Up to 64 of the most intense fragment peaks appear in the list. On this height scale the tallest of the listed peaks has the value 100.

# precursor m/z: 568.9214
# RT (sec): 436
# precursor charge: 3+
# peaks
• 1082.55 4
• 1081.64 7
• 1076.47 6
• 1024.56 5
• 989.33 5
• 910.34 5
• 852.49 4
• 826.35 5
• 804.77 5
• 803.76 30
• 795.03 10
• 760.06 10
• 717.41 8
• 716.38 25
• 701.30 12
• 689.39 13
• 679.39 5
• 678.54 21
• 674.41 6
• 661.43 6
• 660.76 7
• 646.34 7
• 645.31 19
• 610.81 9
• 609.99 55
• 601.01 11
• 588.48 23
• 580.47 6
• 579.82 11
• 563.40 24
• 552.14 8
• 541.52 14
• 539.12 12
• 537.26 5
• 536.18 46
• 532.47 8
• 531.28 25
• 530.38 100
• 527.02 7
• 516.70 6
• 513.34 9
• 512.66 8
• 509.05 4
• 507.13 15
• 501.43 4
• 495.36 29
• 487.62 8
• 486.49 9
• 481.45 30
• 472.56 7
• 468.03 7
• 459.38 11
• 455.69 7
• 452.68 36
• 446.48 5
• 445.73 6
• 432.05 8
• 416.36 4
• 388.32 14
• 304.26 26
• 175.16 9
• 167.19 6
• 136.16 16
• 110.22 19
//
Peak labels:
m/z 175.16: y1
m/z 304.26: y2
m/z 530.38: y4
m/z 645.31: y5
m/z 716.38: y6
m/z 910.34: y7
m/z 455.69: y7^2
m/z 1024.56: y8
m/z 512.66: y8^2
m/z 1081.64: y9
m/z 541.52: y9^2
m/z 609.99: y10^2
m/z 678.54: y11^2
m/z 452.68: y11^3
m/z 760.06: y12^2
m/z 507.13: y12^3
m/z 803.76: y13^2
m/z 536.18: y13^3
m/z 989.33: b8
m/z 495.36: b8^2
m/z 588.48: b10^2
m/z 701.30: b12^2
m/z 601.01: y10-H2O^2
m/z 486.49: b8-H2O^2
m/z 459.38: a4
m/z 110.22: imm(H)
m/z 136.16: imm(Y)
m/z 531.28: y4 M+1
m/z 646.34: y5 M+1
m/z 717.41: y6 M+1
m/z 1082.55: y9 M+1
Candidate peptides:
1. VSYHHGNH[Carbamidomethyl]ADPEER (good)
Mods: carbamidomethylation on H8; Elemental formula: C71H101N25O25; Theoretical neutral mass: 1703.7400 Da; Backbone bonds with an ion: 12 of 13; Source protein: Peroxisomal sarcosine oxidase (PIPOX, Q9P0Z9); Taxon: Homo sapiens; Stretches of unproven order: P11-E12

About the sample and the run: Material from Homo sapiens was analysed. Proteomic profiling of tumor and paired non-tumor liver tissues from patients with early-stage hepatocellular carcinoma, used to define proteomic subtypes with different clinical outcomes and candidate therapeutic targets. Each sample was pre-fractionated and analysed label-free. The digest was prepared with trypsin. These are HCD spectra acquired on Orbitrap Fusion. Fragment m/z values are accurate only to about 0.5.